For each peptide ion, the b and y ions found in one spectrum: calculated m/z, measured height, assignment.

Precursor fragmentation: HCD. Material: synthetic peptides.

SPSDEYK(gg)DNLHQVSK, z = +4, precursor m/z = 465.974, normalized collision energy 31
147.11 36 y1+
185.09 51 b2+
234.14 46 y2+
272.12 8 b3+
299.67 13 y5++
333.21 21 y3+
356.21 11 y6++
387.15 20 b4+
394.88 3 y9+++
413.23 22 y7++
449.23 5 y10+++
461.27 34 y4+
470.75 100 y8++
516.19 17 b5+
530.59 4 y12+++
559.60 14 y13+++
591.81 35 y9++
591.95 30 y14+++
598.33 50 y5+
673.35 27 y10++
679.26 7 b6+
711.41 10 y6+
737.87 11 y11++
795.38 13 y12++
825.46 10 y7+
838.90 13 y13++
940.48 18 y8+

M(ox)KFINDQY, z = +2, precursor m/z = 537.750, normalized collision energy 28
182.08 100 y1+
276.14 15 b2+
310.14 14 y2+
383.18 36 b6++
423.21 16 b3+
536.29 28 b4+
539.21 4 y4+
650.33 17 b5+
652.29 3 y5+
765.36 25 b6+
893.42 37 b7+

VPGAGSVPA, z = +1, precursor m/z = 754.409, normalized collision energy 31
187.11 31 y2+
197.13 8 b2+
254.15 6 b3+
325.19 18 b4+
382.21 15 b5+
469.24 86 b6+
568.31 100 b7+
655.34 18 y8+

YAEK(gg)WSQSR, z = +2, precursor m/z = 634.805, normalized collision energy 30
175.12 8 y1+
235.11 30 b2+
262.15 16 y2+
364.15 10 b3+
390.21 17 y3+
453.23 14 y6++
477.24 63 y4+
517.75 15 y7++
553.27 16 y8++
606.29 23 b4+
663.32 100 y5+
792.37 9 b5+
905.46 37 y6+
1034.50 47 y7+
1105.54 15 y8+

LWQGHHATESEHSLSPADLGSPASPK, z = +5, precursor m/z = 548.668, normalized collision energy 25
147.11 2 y1+
244.17 16 y2+
250.15 26 y5++
293.66 5 y6++
300.17 8 b2+
331.20 5 y3+
378.72 3 y8++
380.19 1 b6++
402.23 5 y4+
415.71 2 b7++
428.23 1 b3+
499.29 46 y5+
500.89 3 b13+++
538.59 2 b14+++
567.60 27 b15+++
586.32 14 y6+
599.95 4 b16+++
622.31 3 b5+
623.63 10 b17+++
643.34 48 y7+
661.97 100 b18+++
699.66 2 b19+++
707.32 2 b12++
718.67 6 b20+++
750.83 3 b13++
756.43 3 y8+
807.38 6 b14++
850.89 20 b15++
871.45 2 y9+
934.94 4 b17++
992.45 21 b18++
1077.50 1 b20++

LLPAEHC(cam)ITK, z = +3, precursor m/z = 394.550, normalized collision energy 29
147.11 27 y1+
227.18 18 b2+
248.16 18 y2+
329.67 4 y5++
361.24 4 y3+
394.19 2 y6++
429.71 21 y7++
478.24 100 y8++
521.28 15 y4+
534.78 3 y9++
658.33 18 y5+
787.38 21 y6+
858.41 32 y7+

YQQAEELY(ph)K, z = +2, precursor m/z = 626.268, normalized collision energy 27
147.11 6 y1+
292.13 100 b2+
390.14 21 y2+
420.19 18 b3+
480.71 2 y7++
491.22 7 b4+
503.23 11 y3+
632.27 10 y4+
761.31 12 y5+
832.35 27 y6+
960.41 15 y7+

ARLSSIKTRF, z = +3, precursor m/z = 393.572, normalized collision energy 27
166.09 21 y1+
228.15 3 b2+
258.15 4 b5++
276.17 20 y4++
322.19 4 y2+
332.71 7 y5++
341.23 4 b3+
376.23 6 y6++
419.74 3 y7++
423.24 77 y3+
428.26 12 b4+
429.26 4 b8++
476.28 6 y8++
515.29 85 b5+
551.33 100 y4+
628.38 32 b6+
664.41 9 y5+
751.45 3 y6+

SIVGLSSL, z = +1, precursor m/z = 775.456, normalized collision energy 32
201.12 72 b2+
219.13 16 y2+
300.19 27 b3+
306.17 26 y3+
357.21 100 b4+
470.30 18 b5+
476.27 8 y5+
557.33 10 b6+
575.34 12 y6+

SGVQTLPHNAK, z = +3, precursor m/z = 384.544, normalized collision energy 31
145.06 17 b2+
147.11 9 y1+
218.15 6 y2+
244.13 7 b3+
283.66 39 y5++
332.19 36 y3+
340.20 3 y6++
372.19 2 b4+
469.25 28 y4+
473.24 3 b5+
566.30 100 y5+
679.39 10 y6+
780.44 10 y7+
908.49 1 y8+

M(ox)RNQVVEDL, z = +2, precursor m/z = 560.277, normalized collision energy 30
132.10 42 y1+
247.13 74 y2+
273.63 14 b4++
304.14 4 b2+
323.16 46 b5++
372.69 16 b6++
376.17 13 y3+
437.22 6 b7++
475.24 7 y4+
494.73 6 b8++
546.25 33 b4+
645.31 100 b5+
744.38 85 b6+
873.42 54 b7+
988.45 30 b8+